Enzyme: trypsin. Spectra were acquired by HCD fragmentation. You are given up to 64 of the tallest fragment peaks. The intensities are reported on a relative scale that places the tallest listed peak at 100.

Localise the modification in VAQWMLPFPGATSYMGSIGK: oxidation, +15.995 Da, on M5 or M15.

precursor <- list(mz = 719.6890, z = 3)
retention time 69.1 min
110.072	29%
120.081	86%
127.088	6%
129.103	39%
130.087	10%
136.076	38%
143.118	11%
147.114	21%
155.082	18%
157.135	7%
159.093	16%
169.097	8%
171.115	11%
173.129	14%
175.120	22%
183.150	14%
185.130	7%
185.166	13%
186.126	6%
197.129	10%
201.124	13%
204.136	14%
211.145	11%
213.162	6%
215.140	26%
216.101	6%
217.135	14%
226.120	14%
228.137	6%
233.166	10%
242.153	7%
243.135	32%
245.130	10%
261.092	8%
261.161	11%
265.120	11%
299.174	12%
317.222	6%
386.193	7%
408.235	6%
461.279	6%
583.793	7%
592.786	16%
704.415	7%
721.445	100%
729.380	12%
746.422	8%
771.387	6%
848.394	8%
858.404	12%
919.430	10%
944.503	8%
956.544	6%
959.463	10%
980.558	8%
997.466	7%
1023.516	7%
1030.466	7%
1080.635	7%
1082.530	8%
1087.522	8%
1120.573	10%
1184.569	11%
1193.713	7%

Modification site M15, peptide VAQWMLPFPGATSYM[Oxidation]GSIGK. y12++ at 592.786, b6 at 729.380 and y8 at 858.404 can be matched with the modification on M15, but not with it on M5.

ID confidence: 99%
Assignments: 120.081 [Imm-F] | 129.103 [y1-H2O] | 130.087 [y1-NH3] | 136.076 [Imm-Y] | 143.118 [a2] | 147.114 [y1] | 159.093 [Imm-W] | 171.115 [b2] | 186.126 [y2-H2O] | 204.136 [y2] | 226.120 [internal-PGA] | 299.174 [b3] | 317.222 [y3] | 386.193 [y7++] | 461.279 [y5] | 583.793 [y12-H2O++] | 592.786 [y12++] | 729.380 [b6] | 771.387 [y15++] | 858.404 [y8] | 959.463 [y9] | 1023.516 [y11-CH4SO] | 1087.522 [y11] | 1120.573 [y12-CH4SO] | 1184.569 [y12]